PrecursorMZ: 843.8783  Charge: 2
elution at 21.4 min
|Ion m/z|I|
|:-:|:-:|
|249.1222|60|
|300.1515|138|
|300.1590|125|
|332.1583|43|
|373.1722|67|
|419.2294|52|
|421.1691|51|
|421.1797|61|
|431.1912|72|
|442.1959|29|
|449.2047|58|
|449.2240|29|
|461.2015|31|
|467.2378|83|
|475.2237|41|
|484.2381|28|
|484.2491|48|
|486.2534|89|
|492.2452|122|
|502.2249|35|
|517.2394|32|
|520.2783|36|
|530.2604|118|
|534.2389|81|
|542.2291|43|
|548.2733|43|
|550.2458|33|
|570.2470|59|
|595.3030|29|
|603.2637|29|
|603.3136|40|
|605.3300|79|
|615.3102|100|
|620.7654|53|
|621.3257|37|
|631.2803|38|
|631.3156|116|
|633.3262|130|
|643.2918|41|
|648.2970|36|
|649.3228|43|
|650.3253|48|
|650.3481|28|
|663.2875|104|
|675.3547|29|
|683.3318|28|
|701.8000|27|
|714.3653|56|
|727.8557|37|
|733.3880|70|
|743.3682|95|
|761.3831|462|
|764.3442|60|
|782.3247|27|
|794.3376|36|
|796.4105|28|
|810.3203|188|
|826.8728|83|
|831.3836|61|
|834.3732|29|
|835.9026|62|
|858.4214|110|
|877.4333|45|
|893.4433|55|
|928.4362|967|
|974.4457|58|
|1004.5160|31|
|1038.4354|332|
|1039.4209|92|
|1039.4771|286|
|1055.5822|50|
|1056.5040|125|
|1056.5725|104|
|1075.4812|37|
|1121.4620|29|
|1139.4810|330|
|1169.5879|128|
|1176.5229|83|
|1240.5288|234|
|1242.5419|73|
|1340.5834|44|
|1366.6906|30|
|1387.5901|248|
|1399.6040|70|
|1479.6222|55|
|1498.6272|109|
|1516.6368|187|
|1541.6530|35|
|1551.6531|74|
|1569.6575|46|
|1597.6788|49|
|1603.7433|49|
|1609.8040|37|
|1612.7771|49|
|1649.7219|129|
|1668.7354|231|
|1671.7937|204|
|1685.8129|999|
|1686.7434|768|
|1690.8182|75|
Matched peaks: 300.16 b3; 449.20 int(AEFT); 520.28 a5; 530.26 b5-18; 534.24 y4; 548.27 b5; 570.25 y9^2+; 620.77 y10^2+; 621.33 a6; 631.32 b6-18; 649.32 b6; 663.29 y5; 764.34 b7; 794.34 y13^2+; 810.32 y6; 877.43 b8; 1038.44 y8; 1075.48 y9-64; 1121.46 y9-18; 1139.48 y9; 1176.52 y10-64; 1240.53 y10; 1387.59 y11; 1498.63 y12-18; 1516.64 y12; 1569.66 y13-18; 1686.74 prec
Top hit: VAEFTTN[+0.9840]LM[+15.9949]EEEEK
How sure: secure
Monoisotopic mass: 1685.7342 Da; Precursor error: +4.6 ppm; Protein match: Myosin-9 (Myh9, Q8VDD5); Species: Mus musculus; Measured neutral mass: 1685.742 Da; Order taken from the database: E11-K14

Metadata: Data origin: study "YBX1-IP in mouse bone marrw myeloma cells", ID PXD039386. Organism(s): Mus musculus. Conditions of this sample: material: bone marrow myeloma cells; treatment: immunoprecipitation with anti-YBX1 antibody; extract: YBX1 immunoprecipitate, in-gel trypsin digest. The proteins were cleaved with trypsin. How were the spectra acquired? On Q Exactive HF, using CID.